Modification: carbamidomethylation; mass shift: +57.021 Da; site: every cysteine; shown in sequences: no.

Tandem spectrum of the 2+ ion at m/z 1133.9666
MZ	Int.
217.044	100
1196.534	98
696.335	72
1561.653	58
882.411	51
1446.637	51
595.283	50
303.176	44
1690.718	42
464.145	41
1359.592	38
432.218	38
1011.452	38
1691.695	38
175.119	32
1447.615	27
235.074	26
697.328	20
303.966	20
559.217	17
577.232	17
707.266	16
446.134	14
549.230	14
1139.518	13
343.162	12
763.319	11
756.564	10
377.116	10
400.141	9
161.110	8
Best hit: SM(+15.99)NDLEDSYGQEWTYEQR (prob. 99%)
Mods: oxidation on M2; Elemental formula: C95H135N25O38S; Matched intensity: 75%; Backbone bonds with an ion: 15 of 17; Species: Bos taurus
Marked peaks: y1 = 175.119, b2 = 235.074, y2 = 303.176, internal NDL = 343.162, internal M(+15.99)ND = 377.116, y3 = 432.218, b4-H2O = 446.134, b4 = 464.145, a5 = 549.230, b5-H2O = 559.217, b5 = 577.232, y4 = 595.283, y5 = 696.335, y6 = 882.411, y7 = 1011.452, y8 = 1139.518, y9 = 1196.534, y10 = 1359.592, y11 = 1446.637, y12 = 1561.653, y13 = 1690.718

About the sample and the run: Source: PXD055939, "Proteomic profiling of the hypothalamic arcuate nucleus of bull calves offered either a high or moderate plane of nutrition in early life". The biological source of the sample is Bos taurus. The digestion used trypsin. The spectra come from Q Exactive HF, and fragmentation was by HCD.